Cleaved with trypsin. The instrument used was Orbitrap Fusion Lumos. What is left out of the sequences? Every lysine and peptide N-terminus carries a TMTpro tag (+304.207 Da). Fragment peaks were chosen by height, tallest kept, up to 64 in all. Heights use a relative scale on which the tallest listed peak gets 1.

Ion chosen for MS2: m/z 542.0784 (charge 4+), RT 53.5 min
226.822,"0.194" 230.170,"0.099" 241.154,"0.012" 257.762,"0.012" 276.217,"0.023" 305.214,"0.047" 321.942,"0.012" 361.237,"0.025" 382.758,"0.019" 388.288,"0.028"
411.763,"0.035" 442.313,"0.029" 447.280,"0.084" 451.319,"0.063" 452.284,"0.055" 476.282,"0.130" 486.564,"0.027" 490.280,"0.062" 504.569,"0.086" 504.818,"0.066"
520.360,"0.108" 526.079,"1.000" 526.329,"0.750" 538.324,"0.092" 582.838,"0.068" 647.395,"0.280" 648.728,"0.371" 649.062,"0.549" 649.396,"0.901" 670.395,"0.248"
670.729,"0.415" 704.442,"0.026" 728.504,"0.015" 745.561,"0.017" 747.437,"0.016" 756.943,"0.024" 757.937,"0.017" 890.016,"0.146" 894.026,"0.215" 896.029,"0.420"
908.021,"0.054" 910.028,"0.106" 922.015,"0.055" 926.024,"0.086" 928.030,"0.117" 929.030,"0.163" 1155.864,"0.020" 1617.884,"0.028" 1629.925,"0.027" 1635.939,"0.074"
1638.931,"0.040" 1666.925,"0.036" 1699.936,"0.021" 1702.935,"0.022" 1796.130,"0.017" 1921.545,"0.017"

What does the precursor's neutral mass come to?
Take the m/z, subtract 1.00728, multiply what remains by 4, and you get 2164.284 Da.

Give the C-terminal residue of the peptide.
Lysine, K.

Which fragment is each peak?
[(451.319, "y1"), (442.313, "y2 2+"), (520.360, "y4 2+"), (452.284, "b1"), (361.237, "b3 2+"), (490.280, "b5 2+"), (649.396, "y6-H2O 2+"), (704.442, "b3-NH3"), (526.079, "prec-CH4SO 4+"), (305.214, "cleaved tag"), (526.329, "prec-CH4SO 4+ iso1")]

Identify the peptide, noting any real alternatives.
- FLREEM[Oxidation]GVKK: 99%